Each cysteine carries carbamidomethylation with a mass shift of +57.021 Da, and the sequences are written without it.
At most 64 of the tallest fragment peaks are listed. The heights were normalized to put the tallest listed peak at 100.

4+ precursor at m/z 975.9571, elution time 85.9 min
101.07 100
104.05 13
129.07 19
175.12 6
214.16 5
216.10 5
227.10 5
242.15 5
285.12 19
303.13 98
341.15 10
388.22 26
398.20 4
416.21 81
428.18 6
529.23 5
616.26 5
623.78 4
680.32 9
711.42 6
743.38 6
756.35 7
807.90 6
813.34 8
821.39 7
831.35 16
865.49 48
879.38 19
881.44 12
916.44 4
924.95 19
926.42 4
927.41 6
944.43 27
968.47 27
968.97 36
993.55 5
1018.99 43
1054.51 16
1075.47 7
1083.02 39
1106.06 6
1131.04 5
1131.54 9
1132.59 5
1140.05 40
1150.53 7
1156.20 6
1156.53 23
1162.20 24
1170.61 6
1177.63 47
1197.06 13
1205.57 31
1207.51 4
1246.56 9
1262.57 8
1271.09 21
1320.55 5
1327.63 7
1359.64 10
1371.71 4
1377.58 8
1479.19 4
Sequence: SSQIPENSTSSQLMMNGATSSFENGHPSQPGPPQLTR via the M+1 peak (90%)
Modified residues: none | Formula: C161H255N49O60S2 | Explained intensity: 87% | Cleavages seen: 22 of 36 | Protein's organism: Homo sapiens | Precursor neutral mass: 3899.799 Da (M+1 peak) | Stretches of unproven order: S1-Q3, P5-N7, S8-T9, S10-Q12, G25-H26, P27-S28, P30-G31, P32-T36
Peak labels: imm. Q 101.07, imm. M 104.05, int. GA 129.07, y1 175.12, int. QI-CO 214.16, int. SQ 216.10, int. PE 227.10, int. QI 242.15, b3-H2O 285.12, b3 303.13, int. PEN 341.15, a4 388.22, b4-H2O 398.20, b4 416.21, int. PENS 428.18, int. PENST 529.23, int. PENSTS 616.26, y6 711.42, y14^2 743.38, b7 756.35, y15^2 807.90, y8 865.49, y16^2 881.44, y17-NH3^2 916.44, y17^2 924.95, b9-H2O 926.42, b9-NH3 927.41, b9 944.43, y18^2 968.47, y18^2 13C 968.97, y9 993.55, y19^2 1018.99, y20^2 1054.51, y21^2 1083.02, y22-H2O^2 1131.04, y22-NH3^2 1131.54, y22^2 1140.05, y33^3 1162.20, y11 1177.63, y23-NH3^2 1197.06, y23^2 1205.57, b12 1246.56, y24-NH3^2 1262.57, y24^2 1271.09, y25^2 1327.63, b13 1359.64, y13 1371.71

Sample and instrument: In terms of species, the sample is from Homo sapiens. Deep site-specific mapping of SUMO2/3 acceptor lysines in human U2OS cells using a lysine-deficient (K0) SUMO enrichment strategy, with analysis of co-modification by phosphorylation and other PTMs. Replicate preparations in several series were analysed both unfractionated and as peptide fractions. Conditions of this sample: strain: U2OS; material: cells; method: Q Exactive HF. Proteolytic enzyme: trypsin. How were the ions fragmented? By HCD.